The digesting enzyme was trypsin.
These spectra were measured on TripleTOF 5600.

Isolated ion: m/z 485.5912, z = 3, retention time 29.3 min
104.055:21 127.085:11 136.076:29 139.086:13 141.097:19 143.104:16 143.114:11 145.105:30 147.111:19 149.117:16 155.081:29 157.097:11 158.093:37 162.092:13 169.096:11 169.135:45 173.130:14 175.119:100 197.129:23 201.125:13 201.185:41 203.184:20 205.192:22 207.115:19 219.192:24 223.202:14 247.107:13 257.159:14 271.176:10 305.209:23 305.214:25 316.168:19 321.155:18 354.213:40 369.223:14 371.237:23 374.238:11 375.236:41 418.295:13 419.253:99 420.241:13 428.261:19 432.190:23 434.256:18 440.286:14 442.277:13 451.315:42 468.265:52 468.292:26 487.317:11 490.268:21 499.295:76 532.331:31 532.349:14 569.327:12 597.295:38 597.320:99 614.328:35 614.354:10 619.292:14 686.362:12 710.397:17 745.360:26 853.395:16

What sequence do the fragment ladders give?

The 3+ precursor ion, m/z 485.5912, has neutral mass 1453.752 Da.

y ions: C-terminus first, starting mass water plus a proton (19.018):
y1 175.119: +156.101 = R
y3 371.237: +196.118 = a gap that may be P + V (this step gives no order)
y4 442.277: +71.040 = A
y5 499.295: +57.018 = G
y6 614.328: +115.033 = D
y7 745.360: +131.032 = M
Last y -> MH+ (whole peptide): 709.40 = an open gap

Starting from a proton (1.007), the b series reads from the N-terminus:
b2 597.320: +596.313 = a gap that may be E + Y, after taking off the terminal +304.21 (this step gives no order)
b3 710.397: +113.077 = L/I

Reading, N- to C-terminus: {596.313}LMDGA{196.118}R (unresolved stretches are given as masses). Any L could be I.

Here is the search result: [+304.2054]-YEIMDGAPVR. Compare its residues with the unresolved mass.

Gap 596.313 -> [+304.2054]-YE (596.311)
Gap 196.118 -> PV (196.121)
Whole peptide: calculated 1453.754 Da, measured 1453.752.

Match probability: 99%
Fragment assignments: 175.119 = y1+; 371.237 = y3+; 442.277 = y4+; 499.295 = y5+; 614.328 = y6+; 745.360 = y7+; 597.320 = b2+; 710.397 = b3+; 158.093 = y1-NH3+; 257.159 = y2-NH3+; 354.213 = y3-NH3+; 597.295 = y6-NH3+; 440.286 = a1+; 569.327 = a2+; 104.055 = imm M; 136.076 = imm Y; 305.209 = whole tag